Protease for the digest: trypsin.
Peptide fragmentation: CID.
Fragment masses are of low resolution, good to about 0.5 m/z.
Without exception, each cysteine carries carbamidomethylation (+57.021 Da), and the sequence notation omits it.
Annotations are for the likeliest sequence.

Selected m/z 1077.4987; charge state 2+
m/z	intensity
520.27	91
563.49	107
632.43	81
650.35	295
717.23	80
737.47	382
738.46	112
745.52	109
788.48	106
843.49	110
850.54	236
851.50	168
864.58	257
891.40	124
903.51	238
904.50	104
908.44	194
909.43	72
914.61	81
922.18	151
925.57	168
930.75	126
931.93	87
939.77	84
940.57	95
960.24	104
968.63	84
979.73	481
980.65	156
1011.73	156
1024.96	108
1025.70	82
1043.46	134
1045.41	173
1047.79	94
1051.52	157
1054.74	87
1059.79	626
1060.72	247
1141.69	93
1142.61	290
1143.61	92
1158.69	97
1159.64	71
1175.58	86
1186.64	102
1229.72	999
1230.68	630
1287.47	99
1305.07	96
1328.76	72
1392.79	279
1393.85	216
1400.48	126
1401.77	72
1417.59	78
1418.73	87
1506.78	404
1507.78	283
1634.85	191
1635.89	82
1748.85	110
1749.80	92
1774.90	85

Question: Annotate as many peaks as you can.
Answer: 520.27 is b4; 563.49 is y5; 632.43 is y6-H2O; 650.35 is y6; 737.47 is y7; 738.46 is y7 isotope; 850.54 is y8; 908.44 is b7-NH3; 909.43 is b7-NH3 isotope; 925.57 is b7; 939.77 is y16²⁺; 979.73 is y9; 980.65 is y9 isotope; 1142.61 is y10; 1143.61 is y10 isotope; 1175.58 is b9; 1229.72 is y11; 1230.68 is y11 isotope; 1392.79 is y12; 1393.85 is y12 isotope; 1417.59 is b11; 1418.73 is b11 isotope; 1506.78 is y13; 1507.78 is y13 isotope; 1634.85 is y14; 1635.89 is y14 isotope; 1748.85 is y15; 1749.80 is y15 isotope; 1774.90 is b15-NH3

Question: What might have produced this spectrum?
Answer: YLENQNYSYELSSSLSEK, probability 99%

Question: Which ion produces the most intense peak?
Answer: m/z: 1229.72 | Ion: y11 | Description: the last 11 residues (SYELSSSLSEK), charge 1+

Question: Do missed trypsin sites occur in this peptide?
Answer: There are none.

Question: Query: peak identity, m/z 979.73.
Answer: m/z 979.73 is due to y9, that is, the last 9 residues (ELSSSLSEK), charge 1+.

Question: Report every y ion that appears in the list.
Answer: y5, y6, y7, y8, y9, y10, y11, y12, y13, y14, y15 and y16.